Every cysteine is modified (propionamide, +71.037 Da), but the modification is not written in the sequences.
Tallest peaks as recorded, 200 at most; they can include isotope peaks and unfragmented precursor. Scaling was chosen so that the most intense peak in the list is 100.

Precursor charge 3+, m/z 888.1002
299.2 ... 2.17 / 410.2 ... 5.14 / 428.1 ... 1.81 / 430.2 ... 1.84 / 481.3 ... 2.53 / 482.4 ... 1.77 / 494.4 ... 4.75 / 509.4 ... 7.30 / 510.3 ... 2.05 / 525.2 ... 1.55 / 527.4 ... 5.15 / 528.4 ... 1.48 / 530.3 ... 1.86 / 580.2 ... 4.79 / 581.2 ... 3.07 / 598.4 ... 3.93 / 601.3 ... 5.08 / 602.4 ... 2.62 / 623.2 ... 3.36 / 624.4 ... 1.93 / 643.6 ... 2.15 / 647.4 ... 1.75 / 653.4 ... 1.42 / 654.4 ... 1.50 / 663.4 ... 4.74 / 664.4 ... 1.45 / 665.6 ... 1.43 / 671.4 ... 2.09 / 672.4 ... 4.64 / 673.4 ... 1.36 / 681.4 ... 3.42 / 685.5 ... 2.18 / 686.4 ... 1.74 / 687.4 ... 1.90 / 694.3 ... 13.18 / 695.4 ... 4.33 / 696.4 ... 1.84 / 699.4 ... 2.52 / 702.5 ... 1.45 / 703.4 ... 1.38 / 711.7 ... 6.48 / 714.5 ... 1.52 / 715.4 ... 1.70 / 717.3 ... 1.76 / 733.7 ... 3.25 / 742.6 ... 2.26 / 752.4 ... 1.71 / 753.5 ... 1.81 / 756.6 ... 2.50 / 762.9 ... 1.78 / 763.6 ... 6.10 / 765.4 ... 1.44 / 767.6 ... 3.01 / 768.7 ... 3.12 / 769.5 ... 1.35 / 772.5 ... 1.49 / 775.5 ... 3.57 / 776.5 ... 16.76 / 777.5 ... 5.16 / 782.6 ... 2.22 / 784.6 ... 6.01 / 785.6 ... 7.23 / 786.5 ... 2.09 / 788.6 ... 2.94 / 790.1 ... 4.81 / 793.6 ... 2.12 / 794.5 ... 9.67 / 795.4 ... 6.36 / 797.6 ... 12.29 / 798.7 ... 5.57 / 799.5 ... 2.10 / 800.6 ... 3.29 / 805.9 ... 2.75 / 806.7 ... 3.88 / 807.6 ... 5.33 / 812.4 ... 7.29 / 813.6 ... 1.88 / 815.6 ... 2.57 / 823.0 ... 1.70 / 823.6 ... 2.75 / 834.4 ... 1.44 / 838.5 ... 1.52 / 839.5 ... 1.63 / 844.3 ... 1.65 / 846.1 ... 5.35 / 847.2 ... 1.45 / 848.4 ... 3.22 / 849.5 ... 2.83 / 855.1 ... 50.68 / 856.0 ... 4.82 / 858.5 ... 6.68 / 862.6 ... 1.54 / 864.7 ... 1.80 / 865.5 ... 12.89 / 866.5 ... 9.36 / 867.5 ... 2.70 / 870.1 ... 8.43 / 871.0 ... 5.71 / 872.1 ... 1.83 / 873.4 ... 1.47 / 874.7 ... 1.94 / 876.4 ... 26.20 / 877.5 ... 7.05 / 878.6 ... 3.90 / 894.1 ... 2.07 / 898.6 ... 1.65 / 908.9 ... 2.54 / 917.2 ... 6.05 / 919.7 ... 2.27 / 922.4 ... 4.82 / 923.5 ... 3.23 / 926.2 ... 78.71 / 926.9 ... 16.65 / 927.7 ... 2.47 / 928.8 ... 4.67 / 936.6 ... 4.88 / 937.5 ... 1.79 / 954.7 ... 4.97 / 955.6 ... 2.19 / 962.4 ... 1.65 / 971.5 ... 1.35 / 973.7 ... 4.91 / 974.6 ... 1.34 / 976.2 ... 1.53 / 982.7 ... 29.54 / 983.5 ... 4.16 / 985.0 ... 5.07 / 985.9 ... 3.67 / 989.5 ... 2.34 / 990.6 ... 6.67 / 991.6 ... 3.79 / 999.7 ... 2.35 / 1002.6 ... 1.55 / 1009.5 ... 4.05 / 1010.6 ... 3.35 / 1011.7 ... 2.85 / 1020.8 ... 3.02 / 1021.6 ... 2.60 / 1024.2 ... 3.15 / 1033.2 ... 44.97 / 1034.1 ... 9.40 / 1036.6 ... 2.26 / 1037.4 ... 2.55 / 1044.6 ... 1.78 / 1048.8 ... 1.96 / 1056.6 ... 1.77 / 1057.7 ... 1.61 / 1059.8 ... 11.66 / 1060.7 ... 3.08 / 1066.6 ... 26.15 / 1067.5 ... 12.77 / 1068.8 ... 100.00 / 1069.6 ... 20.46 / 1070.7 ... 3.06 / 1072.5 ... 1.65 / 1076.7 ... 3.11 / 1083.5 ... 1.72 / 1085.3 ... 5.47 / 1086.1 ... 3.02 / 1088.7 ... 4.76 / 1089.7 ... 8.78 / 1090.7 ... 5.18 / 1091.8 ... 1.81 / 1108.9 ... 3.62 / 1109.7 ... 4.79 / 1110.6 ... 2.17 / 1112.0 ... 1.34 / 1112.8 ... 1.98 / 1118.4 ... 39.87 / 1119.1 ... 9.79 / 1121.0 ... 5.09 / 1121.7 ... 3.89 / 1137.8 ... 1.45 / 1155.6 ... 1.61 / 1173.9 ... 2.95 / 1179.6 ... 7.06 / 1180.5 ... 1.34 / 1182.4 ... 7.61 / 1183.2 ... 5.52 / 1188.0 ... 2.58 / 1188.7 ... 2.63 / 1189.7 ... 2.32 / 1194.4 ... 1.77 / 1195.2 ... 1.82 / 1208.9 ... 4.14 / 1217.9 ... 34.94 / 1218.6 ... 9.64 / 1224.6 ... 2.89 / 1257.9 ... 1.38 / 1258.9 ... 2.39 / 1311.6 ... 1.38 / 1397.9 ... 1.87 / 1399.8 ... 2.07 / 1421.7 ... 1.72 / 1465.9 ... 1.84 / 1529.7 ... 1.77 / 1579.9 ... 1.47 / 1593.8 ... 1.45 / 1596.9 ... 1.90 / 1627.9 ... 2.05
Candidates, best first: {"EVAQVATIAAN[Deamidated]GDNKIGSDIAEAM[Oxidation]EK": "very high"}
Modifications: deamidation on N11 and oxidation on M24; Molecular formula: C110H184N30O44S; Monoisotopic mass: 2661.2803 Da; Error: -0.6 ppm
Fragment assignments:
1068.8,y21^2+
926.2,y18^2+
855.1,y16^2+
1033.2,y20^2+
1118.4,y22^2+
1217.9,y24^2+
982.7,y19^2+
1066.6,y10
694.3,y6
865.5,b9-H2O
1067.5,y10 isotope
797.6,y15^2+
1059.8,y21-H2O^2+
794.5,b8-H2O
1179.6,y11
527.4,b5
954.7,b10
922.4,y8
494.4,y4
695.4,y6 isotope
1009.5,y9
598.4,b6
623.2,y5
923.5,y8 isotope
699.4,b7
955.6,b10 isotope
528.4,b5 isotope
1180.5,y11 isotope

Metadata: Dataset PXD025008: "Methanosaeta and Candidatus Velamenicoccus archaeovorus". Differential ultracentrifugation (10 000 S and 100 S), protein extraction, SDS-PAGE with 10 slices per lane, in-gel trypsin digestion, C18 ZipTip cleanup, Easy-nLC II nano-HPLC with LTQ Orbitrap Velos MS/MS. Sample conditions: run type: fraction series; organism: Methanosaeta and Candidatus Velamenicoccus archaeovorus (enrichment culture); material: cells; medium: methanogenic medium with limonene as carbon source; extract: 10 000 S pellet (10kS cells); fraction: gel slice 04. Cleaved with trypsin. MS instrument: LTQ Orbitrap Velos | fragmentation: CID. Fragment masses are of low resolution, good to about 0.5 m/z.